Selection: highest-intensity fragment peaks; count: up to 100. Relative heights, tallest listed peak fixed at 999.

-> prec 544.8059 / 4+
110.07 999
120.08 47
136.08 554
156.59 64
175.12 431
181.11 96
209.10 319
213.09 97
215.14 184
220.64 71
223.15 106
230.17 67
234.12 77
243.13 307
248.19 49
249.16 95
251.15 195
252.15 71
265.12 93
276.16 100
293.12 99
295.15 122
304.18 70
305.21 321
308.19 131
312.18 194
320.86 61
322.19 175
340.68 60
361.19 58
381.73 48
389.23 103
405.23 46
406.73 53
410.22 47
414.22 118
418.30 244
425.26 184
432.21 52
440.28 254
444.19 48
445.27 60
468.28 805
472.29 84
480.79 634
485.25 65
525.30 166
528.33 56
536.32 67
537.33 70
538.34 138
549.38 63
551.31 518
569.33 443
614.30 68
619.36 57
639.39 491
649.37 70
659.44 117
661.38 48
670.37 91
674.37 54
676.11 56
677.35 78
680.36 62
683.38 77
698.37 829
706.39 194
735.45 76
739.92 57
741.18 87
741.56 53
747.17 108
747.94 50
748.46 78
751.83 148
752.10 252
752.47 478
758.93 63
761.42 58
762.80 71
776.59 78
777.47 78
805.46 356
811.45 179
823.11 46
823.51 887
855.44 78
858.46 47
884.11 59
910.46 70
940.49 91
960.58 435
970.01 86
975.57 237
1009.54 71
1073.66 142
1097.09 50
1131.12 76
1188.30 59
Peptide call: [TMTpro]-YTELEYIHALTLLHR
How sure: 0.99
Formula: C95[13C]7H159N23[15N]2O27
Theoretical neutral mass: 2175.2013 Da
Precursor error: -3.1 ppm
Intensity explained: 69%
Backbone bonds with an ion: 14 of 14
Species: Homo sapiens
Neutral mass: 2175.194 Da
Order not shown by the fragments: none
Annotated peaks: immonium H (110.07), y7 (823.51), b3 (698.37), b1 (468.28), y8++ (480.79), immonium Y (136.08), b2-H2O (551.31), y5 (639.39), y6 (752.47), b2 (569.33), y8 (960.58), y1 (175.12), intact tag (305.21), internal HA (209.10), internal EL (243.13), a1 (440.28), internal IH (251.15), y2 (312.18), y3 (425.26), internal LT (215.14), b4 (811.45), internal IHA (322.19), y9 (1073.66), y4 (538.34), y2-NH3 (295.15), internal YIH (414.22), internal IH-CO (223.15), internal HA-CO (181.11), a3 (670.37), b5 (940.49), b8++ (677.35), y11++ (683.38), y6-NH3 (735.45), y9++ (537.33), internal YIHA (485.25), y2++ (156.59), b3-H2O (680.36), y8+++ (320.86), y12++ (739.92), y9-H2O++ (528.33), y11-H2O++ (674.37)

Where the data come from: The sample is from Homo sapiens. The sample: run type: fraction series; material: spinal cord tissue; extract: high-pH reversed-phase peptide fraction; fraction: 06. For digestion, trypsin was used. Instrument used: Orbitrap Astral. Fragmentation used: HCD.